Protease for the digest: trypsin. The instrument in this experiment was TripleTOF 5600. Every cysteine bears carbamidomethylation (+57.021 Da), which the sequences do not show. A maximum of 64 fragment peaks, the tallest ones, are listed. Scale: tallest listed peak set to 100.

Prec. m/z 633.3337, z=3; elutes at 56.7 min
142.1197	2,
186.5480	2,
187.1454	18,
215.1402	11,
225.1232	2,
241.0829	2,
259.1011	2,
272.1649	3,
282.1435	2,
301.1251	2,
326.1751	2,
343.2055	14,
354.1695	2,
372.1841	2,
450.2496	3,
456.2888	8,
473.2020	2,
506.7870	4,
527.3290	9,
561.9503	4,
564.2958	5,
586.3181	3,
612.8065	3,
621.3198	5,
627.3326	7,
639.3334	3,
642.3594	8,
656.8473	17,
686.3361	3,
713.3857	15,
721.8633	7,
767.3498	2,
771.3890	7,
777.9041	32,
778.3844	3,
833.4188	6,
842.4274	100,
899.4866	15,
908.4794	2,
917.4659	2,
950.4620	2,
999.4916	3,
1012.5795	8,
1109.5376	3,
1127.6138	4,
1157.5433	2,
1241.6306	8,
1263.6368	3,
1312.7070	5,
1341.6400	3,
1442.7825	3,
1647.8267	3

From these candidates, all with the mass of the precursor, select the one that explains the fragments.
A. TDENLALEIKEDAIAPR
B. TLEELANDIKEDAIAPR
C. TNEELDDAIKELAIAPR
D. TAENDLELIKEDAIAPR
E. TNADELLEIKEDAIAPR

It's B: TLEELANDIKEDAIAPR. b and y ions matched in the spectrum: 15 for A, 24 for B, 6 for C, 15 for D and 15 for E.

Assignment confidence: near certain, 99%
Peak labels:
- 187.1454: a2
- 215.1402: b2
- 326.1751: b3-H2O
- 343.2055: y3
- 450.2496: y8++
- 456.2888: y4
- 506.7870: y9++
- 527.3290: y5
- 561.9503: y15+++
- 564.2958: b10++
- 586.3181: b5
- 612.8065: y11-NH3++
- 621.3198: y11++
- 627.3326: precursor-H2O+++
- 639.3334: b6-H2O
- 642.3594: y6
- 656.8473: y12++
- 686.3361: b12++
- 713.3857: y13++
- 721.8633: b13++
- 771.3890: b7
- 777.9041: y14++
- 778.3844: b14++
- 833.4188: y15-H2O++
- 842.4274: y15++
- 899.4866: y8
- 999.4916: b9
- 1012.5795: y9
- 1127.6138: b10
- 1241.6306: y11
- 1312.7070: y12